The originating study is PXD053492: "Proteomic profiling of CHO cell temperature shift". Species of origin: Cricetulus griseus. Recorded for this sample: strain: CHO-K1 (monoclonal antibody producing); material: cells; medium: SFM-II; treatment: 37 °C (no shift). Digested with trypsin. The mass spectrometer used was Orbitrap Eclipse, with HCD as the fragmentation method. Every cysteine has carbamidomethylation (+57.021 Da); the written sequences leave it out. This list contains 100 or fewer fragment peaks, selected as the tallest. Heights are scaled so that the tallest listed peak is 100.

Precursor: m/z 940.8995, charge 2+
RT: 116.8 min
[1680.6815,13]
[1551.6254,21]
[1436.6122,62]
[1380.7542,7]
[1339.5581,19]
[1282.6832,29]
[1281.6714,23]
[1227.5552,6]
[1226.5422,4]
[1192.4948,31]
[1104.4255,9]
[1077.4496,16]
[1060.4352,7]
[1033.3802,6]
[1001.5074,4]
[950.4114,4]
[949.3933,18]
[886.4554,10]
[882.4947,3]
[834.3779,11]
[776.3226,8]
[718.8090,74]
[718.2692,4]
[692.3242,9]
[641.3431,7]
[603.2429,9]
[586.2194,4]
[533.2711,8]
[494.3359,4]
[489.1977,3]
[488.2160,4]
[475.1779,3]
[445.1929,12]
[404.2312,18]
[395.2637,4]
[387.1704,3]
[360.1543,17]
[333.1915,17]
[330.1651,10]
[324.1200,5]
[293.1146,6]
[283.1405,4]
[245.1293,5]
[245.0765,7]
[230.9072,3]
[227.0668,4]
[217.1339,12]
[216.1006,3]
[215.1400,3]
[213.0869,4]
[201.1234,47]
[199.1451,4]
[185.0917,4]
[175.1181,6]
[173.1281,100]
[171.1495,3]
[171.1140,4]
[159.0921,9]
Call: SIEDPFDQDDWEAWK [99%]
Calculated mass: 1879.7901 Da | Precursor error: -3.0 ppm | Bond coverage: 9 of 14 | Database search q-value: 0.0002 | Precursor neutral mass: 1879.784 Da | Specificity: one end was not made by the enzyme | Order taken from the database: S1-I2, D7-D9, D10-W11, W14-K15
Matched peaks:
- 173.1281: a2
- 718.8090: y11 2+
- 1436.6122: y11
- 201.1234: b2
- 1192.4948: y9
- 1551.6254: y12
- 1339.5581: y10
- 404.2312: y3
- 360.1543: DPF internal
- 333.1915: y2
- 1680.6815: y13
- 217.1339: PF-CO internal
- 445.1929: b4
- 834.3779: y6
- 330.1651: b3
- 603.2429: PFDQD internal
- 159.0921: W immonium
- 533.2711: y4
- 776.3226: y12 2+
- 245.0765: ED internal
- 1060.4352: y8-NH3
- 245.1293: PF internal
- 213.0869: DP internal
- 488.2160: PFDQ internal
- 718.2692: PFDQDD internal
- 185.0917: DP-CO internal
- 227.0668: ED-H2O internal
- 489.1977: EDPF internal